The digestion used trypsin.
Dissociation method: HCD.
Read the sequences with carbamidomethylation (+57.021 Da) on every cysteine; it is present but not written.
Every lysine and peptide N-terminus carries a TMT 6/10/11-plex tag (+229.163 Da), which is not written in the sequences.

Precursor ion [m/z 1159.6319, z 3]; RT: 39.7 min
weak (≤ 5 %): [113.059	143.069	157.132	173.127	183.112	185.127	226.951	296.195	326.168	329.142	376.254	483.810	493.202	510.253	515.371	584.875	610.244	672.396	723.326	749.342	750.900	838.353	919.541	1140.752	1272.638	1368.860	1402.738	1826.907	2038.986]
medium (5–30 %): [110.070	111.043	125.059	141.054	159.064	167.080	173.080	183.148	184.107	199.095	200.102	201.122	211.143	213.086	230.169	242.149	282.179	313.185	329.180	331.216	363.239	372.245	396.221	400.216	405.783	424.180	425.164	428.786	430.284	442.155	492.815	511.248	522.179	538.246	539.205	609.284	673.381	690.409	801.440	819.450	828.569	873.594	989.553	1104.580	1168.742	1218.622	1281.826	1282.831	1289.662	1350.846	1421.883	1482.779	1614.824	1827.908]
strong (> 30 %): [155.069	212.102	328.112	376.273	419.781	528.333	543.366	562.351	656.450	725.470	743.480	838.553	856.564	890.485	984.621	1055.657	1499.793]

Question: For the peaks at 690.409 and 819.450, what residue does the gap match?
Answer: The match is glutamate (E): gap 129.041, residue mass 129.043.

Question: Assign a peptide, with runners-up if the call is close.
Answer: TVLLSIQALLSAPNPDDPLANDVAEQWK (99%)

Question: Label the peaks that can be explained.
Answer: 157.13 -> internal AL-CO, 173.13 -> internal LS-CO, 183.11 -> internal LS-H2O, 183.15 -> internal PL-CO, 184.11 -> internal PN-CO, 185.13 -> internal AL, 200.10 -> internal QA, 201.12 -> internal LS, 211.14 -> internal PL, 212.10 -> internal PN, 213.09 -> internal PD, 230.17 -> intact tag, 242.15 -> internal IQ, 282.18 -> internal PLA, 313.19 -> internal IQA, 326.17 -> internal DPL, 328.11 -> internal PDD, 329.14 -> internal NDV, 329.18 -> internal SIQ, 331.22 -> b1, 376.27 -> y1, 396.22 -> internal PLAN, 400.22 -> internal SIQA, 424.18 -> internal PNPD, 425.16 -> internal PDDP, 430.28 -> b2, 442.16 -> internal NPDD, 511.25 -> internal PLAND, 515.37 -> a3, 538.25 -> internal PDDPL, 539.21 -> internal PNPDD, 543.37 -> b3, 562.35 -> y2, 609.28 -> internal PDDPLA, 656.45 -> b4, 672.40 -> y3-H2O, 673.38 -> y3-NH3, 690.41 -> y3, 725.47 -> b5-H2O, 743.48 -> b5, 801.44 -> y4-H2O, 819.45 -> y4, 828.57 -> a6, 838.55 -> b6-H2O, 856.56 -> b6, 890.49 -> y5, 984.62 -> b7, 989.55 -> y6, 1055.66 -> b8, 1104.58 -> y7, 1140.75 -> a9, 1168.74 -> b9, 1218.62 -> y8, 1272.64 -> y9-NH3, 1281.83 -> b10, 1282.83 -> b10 isotope, 1289.66 -> y9, 1350.85 -> b11-H2O, 1368.86 -> b11, 1402.74 -> y10, 1421.88 -> b12-H2O, 1482.78 -> y11-NH3, 1499.79 -> y11, 1614.82 -> y12, 1826.91 -> y14, 1827.91 -> y14 isotope

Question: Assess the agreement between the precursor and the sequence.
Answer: The theoretical value, m/z 1159.6396, yields a relative error of -6.6 ppm.

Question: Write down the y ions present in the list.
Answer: y1, y2, y3, y4, y5, y6, y7, y8, y9, y10, y11, y12 and y14.

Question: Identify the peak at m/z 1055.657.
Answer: At m/z 1055.657 the ion is b8, which denotes the first 8 residues (TVLLSIQA), charge 1+.

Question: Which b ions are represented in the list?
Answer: b1, b2, b3, b4, b5, b6, b7, b8, b9, b10 and b11.